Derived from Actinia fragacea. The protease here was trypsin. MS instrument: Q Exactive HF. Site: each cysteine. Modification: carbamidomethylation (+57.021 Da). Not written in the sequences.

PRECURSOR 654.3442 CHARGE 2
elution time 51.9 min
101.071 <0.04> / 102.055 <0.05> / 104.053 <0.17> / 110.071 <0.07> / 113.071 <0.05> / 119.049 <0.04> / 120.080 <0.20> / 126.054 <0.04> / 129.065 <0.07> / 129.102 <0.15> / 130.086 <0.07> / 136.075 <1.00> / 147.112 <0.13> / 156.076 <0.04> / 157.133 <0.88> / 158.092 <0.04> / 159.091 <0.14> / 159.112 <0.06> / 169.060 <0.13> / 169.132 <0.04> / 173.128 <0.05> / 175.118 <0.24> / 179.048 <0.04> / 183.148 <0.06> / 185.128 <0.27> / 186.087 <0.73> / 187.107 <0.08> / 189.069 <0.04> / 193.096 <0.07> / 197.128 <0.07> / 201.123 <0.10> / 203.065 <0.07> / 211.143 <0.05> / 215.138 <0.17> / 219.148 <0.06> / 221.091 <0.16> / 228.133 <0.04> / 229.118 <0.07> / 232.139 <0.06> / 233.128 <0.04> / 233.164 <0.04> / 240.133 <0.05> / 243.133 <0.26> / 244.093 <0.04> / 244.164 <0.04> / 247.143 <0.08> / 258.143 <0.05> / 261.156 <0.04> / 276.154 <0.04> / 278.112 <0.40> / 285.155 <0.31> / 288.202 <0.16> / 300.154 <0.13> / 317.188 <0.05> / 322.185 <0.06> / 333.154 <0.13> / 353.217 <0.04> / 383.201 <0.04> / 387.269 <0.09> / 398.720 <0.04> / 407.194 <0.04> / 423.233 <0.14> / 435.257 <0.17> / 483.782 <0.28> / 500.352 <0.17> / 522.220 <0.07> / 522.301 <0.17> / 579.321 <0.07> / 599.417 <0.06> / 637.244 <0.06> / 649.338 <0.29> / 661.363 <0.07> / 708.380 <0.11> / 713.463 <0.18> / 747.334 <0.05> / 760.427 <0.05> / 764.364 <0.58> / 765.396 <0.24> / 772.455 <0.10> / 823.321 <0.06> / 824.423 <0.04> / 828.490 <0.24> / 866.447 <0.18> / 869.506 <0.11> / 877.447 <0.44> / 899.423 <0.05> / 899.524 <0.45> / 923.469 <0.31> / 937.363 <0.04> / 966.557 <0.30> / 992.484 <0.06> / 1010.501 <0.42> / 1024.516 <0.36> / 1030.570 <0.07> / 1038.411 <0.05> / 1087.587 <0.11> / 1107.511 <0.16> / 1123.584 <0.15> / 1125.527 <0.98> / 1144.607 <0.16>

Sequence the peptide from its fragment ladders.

The neutral mass calculated from the precursor m/z 654.3442 and charge 2+ is 1306.674 Da.

y series, read from the C-terminus, beginning at water plus a proton (19.018):
y1 175.118: +156.100 = R
y2 288.202: +113.084 = L/I
y3 387.269: +99.067 = V
y4 500.352: +113.083 = L/I
y5 599.417: +99.065 = V
y6 713.463: +114.046 = N
y7 828.490: +115.027 = D
y8 899.524: +71.034 = A
y9 1030.570: +131.046 = M
y10 1087.587: +57.017 = G
y11 1144.607: +57.020 = G
Taking the last y ion from MH+ leaves 163.07 = Y

b ladder, starting at 1.007 for a proton, read from the N-terminus:
b2 221.091: +220.084 = maybe G + Y; order not shown
b3 278.112: +57.021 = G

The matching peptide is YGGMADNVLVLR; 1306.670 Da is its calculated mass. Caveat: nothing in these steps tells L from I.

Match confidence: 0.99
Peak identities:
104.053,M immonium
136.075,Y immonium
158.092,y1-NH3
175.118,y1
193.096,a2
221.091,b2
278.112,b3
288.202,y2
387.269,y3
500.352,y4
599.417,y5
713.463,y6
828.490,y7
899.524,y8
1030.570,y9
1087.587,y10
1144.607,y11